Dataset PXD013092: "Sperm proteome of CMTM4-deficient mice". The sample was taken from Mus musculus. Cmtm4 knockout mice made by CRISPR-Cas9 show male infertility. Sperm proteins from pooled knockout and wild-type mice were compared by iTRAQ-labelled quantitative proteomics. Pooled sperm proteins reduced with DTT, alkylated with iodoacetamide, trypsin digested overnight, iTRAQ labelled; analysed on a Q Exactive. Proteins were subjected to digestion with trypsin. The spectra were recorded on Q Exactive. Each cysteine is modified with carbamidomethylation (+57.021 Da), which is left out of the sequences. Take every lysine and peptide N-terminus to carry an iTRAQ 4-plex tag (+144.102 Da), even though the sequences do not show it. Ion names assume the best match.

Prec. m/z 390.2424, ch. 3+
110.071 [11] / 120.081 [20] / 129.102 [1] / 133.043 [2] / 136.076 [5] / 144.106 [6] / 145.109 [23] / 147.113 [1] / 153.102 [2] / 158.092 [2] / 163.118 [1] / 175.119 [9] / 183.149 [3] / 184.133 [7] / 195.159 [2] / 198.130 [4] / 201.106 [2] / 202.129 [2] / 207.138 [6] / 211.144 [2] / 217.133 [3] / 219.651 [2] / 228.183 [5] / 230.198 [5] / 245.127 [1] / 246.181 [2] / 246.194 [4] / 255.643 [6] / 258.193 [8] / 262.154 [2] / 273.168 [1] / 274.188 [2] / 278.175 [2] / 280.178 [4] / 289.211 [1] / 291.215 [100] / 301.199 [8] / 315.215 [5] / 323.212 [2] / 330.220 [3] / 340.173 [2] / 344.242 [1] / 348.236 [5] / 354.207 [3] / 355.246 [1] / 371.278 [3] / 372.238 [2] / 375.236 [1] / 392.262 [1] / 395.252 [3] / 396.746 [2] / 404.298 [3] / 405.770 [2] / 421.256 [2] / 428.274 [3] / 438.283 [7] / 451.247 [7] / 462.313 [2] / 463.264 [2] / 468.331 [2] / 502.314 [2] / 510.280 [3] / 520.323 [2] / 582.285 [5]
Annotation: y1 = 291.215 | whole tag = 145.109 | imm H = 110.071 | b1 = 258.193 | a1 = 230.198 | y2 = 428.274 | imm C(cam) = 133.043 | y1-NH3 = 274.188 | b3 = 468.331 | b2 = 355.246
Possible identities:
1. IPILCHK (0.95)
PTMs: only the fixed ones; Formula: C48[13C]6H93N13[15N]2O11S; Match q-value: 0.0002; From protein: Fibrous sheath-interacting protein 2 (Fsip2, A2ARZ3); Location: 4362-4368; Organism: Mus musculus; Order taken from the database: L4-C5